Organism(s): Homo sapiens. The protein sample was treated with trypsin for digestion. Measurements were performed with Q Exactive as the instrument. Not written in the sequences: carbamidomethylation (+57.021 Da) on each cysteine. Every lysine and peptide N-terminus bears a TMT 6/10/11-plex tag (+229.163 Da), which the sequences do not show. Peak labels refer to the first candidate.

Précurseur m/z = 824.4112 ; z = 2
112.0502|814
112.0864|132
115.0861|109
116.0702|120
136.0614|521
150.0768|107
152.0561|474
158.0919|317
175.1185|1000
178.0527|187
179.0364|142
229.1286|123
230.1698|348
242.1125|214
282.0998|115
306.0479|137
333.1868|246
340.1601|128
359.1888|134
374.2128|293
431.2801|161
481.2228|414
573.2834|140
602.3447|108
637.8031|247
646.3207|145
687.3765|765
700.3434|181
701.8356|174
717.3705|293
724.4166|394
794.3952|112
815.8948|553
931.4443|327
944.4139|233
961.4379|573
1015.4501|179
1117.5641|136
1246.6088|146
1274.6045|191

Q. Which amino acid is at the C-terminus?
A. R, that is, arginine.

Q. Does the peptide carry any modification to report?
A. None to report.

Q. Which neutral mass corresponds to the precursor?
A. Taking the proton mass 1.00728 off the m/z and then multiplying by 2 gives 1646.808 Da.

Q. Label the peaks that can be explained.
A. 112.0864 [immonium R-NH3]; 158.0919 [y_1-NH3]; 175.1185 [y_1]; 229.1286 [y_2-NH3]; 230.1698 [whole tag]; 374.2128 [y_3]; 481.2228 [b_6++]; 573.2834 [b_8++]; 602.3447 [b_3]; 637.8031 [b_9++]; 687.3765 [y_6]; 700.3434 [b_4-NH3]; 701.8356 [b_10++]; 717.3705 [b_4]; 815.8948 [precursor-NH3++]; 931.4443 [y_8]; 944.4139 [b_6-NH3]; 961.4379 [b_6]; 1015.4501 [b_7-NH3]; 1246.6088 [a_9]; 1274.6045 [b_9]

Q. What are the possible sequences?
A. SREDEDALEQAR
Match probability: 0.99

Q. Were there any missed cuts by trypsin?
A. 1 missed, following R2.

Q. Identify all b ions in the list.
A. b3, b4, b6, b8, b9 and b10.